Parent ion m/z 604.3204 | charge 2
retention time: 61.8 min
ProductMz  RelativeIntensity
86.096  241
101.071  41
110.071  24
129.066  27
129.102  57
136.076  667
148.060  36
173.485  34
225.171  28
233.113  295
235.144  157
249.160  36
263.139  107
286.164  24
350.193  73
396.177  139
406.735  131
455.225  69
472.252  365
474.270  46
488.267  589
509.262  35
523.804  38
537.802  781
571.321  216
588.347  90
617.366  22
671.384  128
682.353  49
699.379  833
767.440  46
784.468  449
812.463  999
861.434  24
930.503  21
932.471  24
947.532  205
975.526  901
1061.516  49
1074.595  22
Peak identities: 233.113: y2 +VD, 396.177: y3 +Y, 509.262: y4 +I, 472.252: b4, 571.321: b5 +V, 286.164: b5^2, 699.379: b6 +Q, 350.193: b6^2, 812.463: b7 +I, 406.735: b7^2, 975.526: b8 +Y, 488.267: b8^2, 1074.595: b9 +V, 537.802: b9^2, 455.225: b4-17, 682.353: b6-17, 671.384: a6, 784.468: a7, 947.532: a8, 235.144: internal-YV-28, 263.139: internal-YV, 86.096: immonium L/I, 101.071: immonium Q, 136.076: immonium Y
Proposed peptide: RLSDVQIYVD - 99%
Mods: none
Error: +1.5 ppm
Explained intensity: 93%
Bonds covered: 6 of 9
Protein match: Interferon-induced protein with tetratricopeptide repeats 2 (IFIT2, P09913)
Taxon: Homo sapiens
Precursor neutral mass: 1206.626 Da
Stretches of unproven order: R1-D4

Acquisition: Biological source: Homo sapiens. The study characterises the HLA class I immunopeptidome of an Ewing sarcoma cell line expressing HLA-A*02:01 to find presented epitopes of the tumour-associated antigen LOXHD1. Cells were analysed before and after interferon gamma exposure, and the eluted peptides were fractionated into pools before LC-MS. The sample: run type: fraction series; strain: SK-N-MC expressing HLA-A*02:01; material: cells; health: Ewing sarcoma; treatment: interferon gamma; dose: 100 IU/mL; time: 24 h; extract: HLA class I peptides (bb7.2 immunoprecipitation); fraction: 9. Keep in mind that nobody digested this sample with a protease before measuring it. The mass spectrometer used was Orbitrap Fusion, with HCD as the fragmentation method.